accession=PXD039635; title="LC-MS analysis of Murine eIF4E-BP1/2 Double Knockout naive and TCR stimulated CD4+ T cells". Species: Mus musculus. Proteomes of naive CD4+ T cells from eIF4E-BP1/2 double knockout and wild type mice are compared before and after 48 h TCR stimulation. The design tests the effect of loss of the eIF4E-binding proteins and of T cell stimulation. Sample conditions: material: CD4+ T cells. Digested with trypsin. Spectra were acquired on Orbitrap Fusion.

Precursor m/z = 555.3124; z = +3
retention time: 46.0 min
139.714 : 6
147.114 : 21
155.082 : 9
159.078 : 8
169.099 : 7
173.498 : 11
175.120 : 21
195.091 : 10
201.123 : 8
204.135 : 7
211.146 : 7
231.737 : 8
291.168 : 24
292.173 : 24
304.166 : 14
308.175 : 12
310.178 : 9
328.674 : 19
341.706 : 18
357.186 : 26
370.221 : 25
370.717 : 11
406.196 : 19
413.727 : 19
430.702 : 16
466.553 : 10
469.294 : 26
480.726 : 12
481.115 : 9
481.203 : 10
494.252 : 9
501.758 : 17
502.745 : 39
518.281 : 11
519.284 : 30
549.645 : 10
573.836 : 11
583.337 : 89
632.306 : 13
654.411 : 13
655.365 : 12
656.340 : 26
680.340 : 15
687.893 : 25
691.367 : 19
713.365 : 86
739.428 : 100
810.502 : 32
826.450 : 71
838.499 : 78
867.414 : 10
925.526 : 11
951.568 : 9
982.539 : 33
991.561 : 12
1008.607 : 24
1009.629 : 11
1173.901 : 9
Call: RVNVNVGVLGHIDSGK - near certain, 99%
PTMs: none
Share of listed intensity explained: 69%
Backbone bonds with an ion: 13 of 15
Neutral mass: 1662.915 Da
Annotation:
147.11 → y1
204.14 → y2
291.17 → y3
406.20 → y4
519.28 → y5
656.34 → y6
328.67 → y6^2
713.37 → y7
357.19 → y7^2
826.45 → y8
413.73 → y8^2
925.53 → y9
982.54 → y10
370.22 → b3
469.29 → b4
583.34 → b5
292.17 → b5^2
341.71 → b6^2
739.43 → b7
838.50 → b8
951.57 → b9
1008.61 → b10
195.09 → y4-NH3^2
991.56 → b10-NH3
810.50 → a8
549.65 → precursor-NH3^3
308.18 → int(LGH)